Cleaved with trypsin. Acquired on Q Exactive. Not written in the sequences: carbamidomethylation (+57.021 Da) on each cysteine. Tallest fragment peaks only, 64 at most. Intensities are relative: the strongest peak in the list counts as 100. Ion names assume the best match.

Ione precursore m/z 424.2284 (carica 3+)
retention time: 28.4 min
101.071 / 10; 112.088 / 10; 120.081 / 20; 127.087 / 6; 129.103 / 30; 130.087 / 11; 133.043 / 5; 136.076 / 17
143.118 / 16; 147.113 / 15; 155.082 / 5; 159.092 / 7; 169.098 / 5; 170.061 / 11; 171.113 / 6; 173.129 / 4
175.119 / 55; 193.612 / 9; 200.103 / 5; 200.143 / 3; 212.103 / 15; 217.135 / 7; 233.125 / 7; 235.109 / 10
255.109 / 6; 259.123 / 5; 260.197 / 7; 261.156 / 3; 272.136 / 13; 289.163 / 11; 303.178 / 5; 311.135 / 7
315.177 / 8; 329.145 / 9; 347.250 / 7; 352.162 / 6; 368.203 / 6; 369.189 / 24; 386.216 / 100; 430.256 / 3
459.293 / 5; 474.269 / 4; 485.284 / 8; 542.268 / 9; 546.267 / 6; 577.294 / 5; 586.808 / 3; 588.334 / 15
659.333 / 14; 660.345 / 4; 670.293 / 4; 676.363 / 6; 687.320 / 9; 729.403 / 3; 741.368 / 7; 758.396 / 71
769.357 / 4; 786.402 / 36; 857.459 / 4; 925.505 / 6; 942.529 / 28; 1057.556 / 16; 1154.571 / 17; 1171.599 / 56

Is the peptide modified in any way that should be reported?
None to report.

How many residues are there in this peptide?
11 residues in total.

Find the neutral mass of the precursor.
1269.663 Da, where the mass equals 3 times (m/z − 1.00728).

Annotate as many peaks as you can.
y1 +R (175.119), y2 +N (289.163), y3 +P (386.216), y3 2+ (193.612), y4 +V (485.284), y6 +PF (729.403), y8 +RG (942.529), y9 +D (1057.556), y10 +N (1171.599), b3 +VND (329.145), b5 +RG (542.268), y2-NH3 (272.136), y3-H2O (368.203), y3-NH3 (369.189), y8-NH3 (925.505), y10-NH3 (1154.571), y10-H2O 2+ (577.294), b3-H2O (311.135), GP-CO internal (127.087), GP internal (155.082), PN internal (212.103), imm. R-NH3 (112.088), imm. F (120.081)

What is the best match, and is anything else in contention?
VNDRGPFVPNR
Match confidence: 99%
Runners-up: none

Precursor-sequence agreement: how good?
The m/z should be 424.2265 in theory, so the error is +4.4 ppm.